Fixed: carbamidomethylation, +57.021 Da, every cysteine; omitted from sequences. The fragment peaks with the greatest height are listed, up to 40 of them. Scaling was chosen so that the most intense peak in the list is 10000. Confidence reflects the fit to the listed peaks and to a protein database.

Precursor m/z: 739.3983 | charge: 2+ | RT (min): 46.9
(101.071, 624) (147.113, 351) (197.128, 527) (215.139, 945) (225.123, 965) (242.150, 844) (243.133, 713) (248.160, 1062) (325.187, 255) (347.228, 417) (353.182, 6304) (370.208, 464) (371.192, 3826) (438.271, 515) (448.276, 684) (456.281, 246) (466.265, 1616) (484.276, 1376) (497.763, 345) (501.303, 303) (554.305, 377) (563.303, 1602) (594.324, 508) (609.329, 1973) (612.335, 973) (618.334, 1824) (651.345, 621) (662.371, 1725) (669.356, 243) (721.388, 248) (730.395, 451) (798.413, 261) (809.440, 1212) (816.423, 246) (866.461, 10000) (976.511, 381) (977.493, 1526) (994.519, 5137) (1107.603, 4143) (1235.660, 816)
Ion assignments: 147.113 -> y1+ +K | 248.160 -> y2+ +T | 347.228 -> y3+ +V | 448.276 -> y4+ +T | 563.303 -> y5+ +D | 662.371 -> y6+ +V | 809.440 -> y7+ +F | 866.461 -> y8+ +G | 994.519 -> y9+ +Q | 497.763 -> y9++ | 1107.603 -> y10+ +L | 554.305 -> y10++ | 1235.660 -> y11+ +Q | 618.334 -> y11++ | 243.133 -> b2+ +EL | 371.192 -> b3+ +Q | 484.276 -> b4+ +L | 612.335 -> b5+ +Q | 669.356 -> b6+ +G | 816.423 -> b7+ +F | 976.511 -> y9-H2O+ | 977.493 -> y9-NH3+ | 609.329 -> y11-H2O++ | 225.123 -> b2-H2O+ | 353.182 -> b3-H2O+ | 466.265 -> b4-H2O+ | 594.324 -> b5-H2O+ | 651.345 -> b6-H2O+ | 798.413 -> b7-H2O+ | 215.139 -> a2+ | 456.281 -> a4+ | 730.395 -> precursor-H2O++ | 242.150 -> int LQ | 370.208 -> int QLQ | 101.071 -> immonium Q
Match: ELQLQGFVDTVTK (firm, 99%)
Molecular formula: C66H108N16O22
Precursor error: -0.2 ppm
Precursor neutral mass: 1476.782 Da
Order taken from the database: E1-L2

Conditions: Sample details: run type: standard. Fragmentation used: HCD. The peptides are synthetic standards.